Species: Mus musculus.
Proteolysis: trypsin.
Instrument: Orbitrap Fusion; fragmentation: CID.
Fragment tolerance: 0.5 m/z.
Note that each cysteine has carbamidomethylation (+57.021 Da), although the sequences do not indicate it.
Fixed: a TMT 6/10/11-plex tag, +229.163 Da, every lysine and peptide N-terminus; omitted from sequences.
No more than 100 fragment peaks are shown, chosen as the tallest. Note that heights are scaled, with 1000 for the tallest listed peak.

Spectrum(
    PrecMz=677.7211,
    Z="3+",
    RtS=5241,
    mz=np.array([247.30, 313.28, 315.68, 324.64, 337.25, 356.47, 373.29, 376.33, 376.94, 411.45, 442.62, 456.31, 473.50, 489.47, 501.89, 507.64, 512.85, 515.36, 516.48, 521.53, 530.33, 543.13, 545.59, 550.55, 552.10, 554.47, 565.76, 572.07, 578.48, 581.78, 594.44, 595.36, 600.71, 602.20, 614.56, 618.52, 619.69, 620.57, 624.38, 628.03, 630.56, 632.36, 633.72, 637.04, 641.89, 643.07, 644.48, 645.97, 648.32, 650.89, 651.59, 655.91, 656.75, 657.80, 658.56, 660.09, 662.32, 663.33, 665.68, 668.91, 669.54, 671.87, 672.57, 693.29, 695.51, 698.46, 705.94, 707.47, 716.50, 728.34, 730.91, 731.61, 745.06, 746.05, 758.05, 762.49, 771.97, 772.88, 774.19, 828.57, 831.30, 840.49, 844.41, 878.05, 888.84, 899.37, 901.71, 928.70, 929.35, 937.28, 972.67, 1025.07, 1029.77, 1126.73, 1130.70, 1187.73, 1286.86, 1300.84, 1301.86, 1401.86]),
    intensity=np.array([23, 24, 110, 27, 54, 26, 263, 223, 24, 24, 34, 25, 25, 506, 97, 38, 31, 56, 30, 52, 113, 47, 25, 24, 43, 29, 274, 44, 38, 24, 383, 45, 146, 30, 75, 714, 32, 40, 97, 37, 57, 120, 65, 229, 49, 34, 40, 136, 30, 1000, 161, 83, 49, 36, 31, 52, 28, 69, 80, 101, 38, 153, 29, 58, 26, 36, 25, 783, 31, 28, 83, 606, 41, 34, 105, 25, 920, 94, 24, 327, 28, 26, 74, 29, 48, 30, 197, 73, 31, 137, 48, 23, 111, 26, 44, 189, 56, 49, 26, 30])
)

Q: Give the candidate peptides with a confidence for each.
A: REDDVGTGAGLLEIK (confidence 0.99)

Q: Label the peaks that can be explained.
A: 376.33 = y1, 489.47 = y2, 618.52 = y3, 731.61 = y4, 901.71 = y6, 972.67 = y7, 1029.77 = y8, 1286.86 = y11, 1401.86 = y12, 630.56 = b3, 315.68 = b3²⁺, 373.29 = b4²⁺, 501.89 = b7²⁺, 530.33 = b8²⁺, 1130.70 = b9, 1300.84 = b11, 650.89 = b11²⁺, 707.47 = b12²⁺, 771.97 = b13²⁺, 828.57 = b14²⁺, 565.76 = b9²⁺ or y9²⁺, 594.44 = y10²⁺ or b10²⁺, 1187.73 = b10 or y10, 671.87 = precursor-H2O³⁺, 619.69 = y3 13C, 1301.86 = b11 13C

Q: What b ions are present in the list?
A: b3, b4, b7, b8, b9, b11, b12, b13 and b14.

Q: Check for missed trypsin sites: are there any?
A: Cleavage did not occur after R1; the total is 1.

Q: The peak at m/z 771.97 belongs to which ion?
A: The identity of the m/z 771.97 peak is b13²⁺: the first 13 residues (REDDVGTGAGLLE), charge 2+.